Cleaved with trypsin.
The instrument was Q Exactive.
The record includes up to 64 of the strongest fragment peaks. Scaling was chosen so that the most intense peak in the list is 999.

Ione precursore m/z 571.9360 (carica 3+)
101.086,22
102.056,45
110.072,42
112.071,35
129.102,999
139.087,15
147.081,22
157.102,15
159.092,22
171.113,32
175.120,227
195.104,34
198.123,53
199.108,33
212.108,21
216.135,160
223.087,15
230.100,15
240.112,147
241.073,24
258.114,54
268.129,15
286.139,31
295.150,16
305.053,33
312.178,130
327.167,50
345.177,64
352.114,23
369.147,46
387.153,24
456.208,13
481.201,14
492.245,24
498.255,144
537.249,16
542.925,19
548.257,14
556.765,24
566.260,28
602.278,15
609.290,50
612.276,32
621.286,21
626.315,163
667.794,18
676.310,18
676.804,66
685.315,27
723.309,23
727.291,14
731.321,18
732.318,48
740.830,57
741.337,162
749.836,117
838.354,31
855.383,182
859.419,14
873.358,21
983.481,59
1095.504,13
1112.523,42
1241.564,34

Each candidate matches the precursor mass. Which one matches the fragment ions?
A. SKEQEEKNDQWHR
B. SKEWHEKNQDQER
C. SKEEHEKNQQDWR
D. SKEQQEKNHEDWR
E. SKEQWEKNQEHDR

Selected: A, SKEQEEKNDQWHR. Match counts for b and y ions: 19 for A, 5 for B, 5 for C, 7 for D and 7 for E.

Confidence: very strong, 99%
Ion assignments:
m/z 175.120: y1
m/z 312.178: y2
m/z 498.255: y3
m/z 626.315: y4
m/z 741.337: y5
m/z 855.383: y6
m/z 983.481: y7
m/z 492.245: y7++
m/z 1112.523: y8
m/z 556.765: y8++
m/z 1241.564: y9
m/z 621.286: y9++
m/z 685.315: y10++
m/z 749.836: y11++
m/z 542.925: y12+++
m/z 216.135: b2
m/z 345.177: b3
m/z 602.278: b5
m/z 731.321: b6
m/z 859.419: b7
m/z 295.150: y2-NH3
m/z 609.290: y4-NH3
m/z 838.354: y6-NH3
m/z 1095.504: y8-NH3
m/z 548.257: y8-NH3++
m/z 612.276: y9-H2O++
m/z 676.310: y10-H2O++
m/z 676.804: y10-NH3++
m/z 740.830: y11-H2O++
m/z 198.123: b2-H2O
m/z 199.108: b2-NH3
m/z 327.167: b3-H2O
m/z 456.208: b4-NH3
m/z 566.260: precursor-NH3+++
m/z 387.153: internal EQE
m/z 102.056: E immonium
m/z 110.072: H immonium
m/z 159.092: W immonium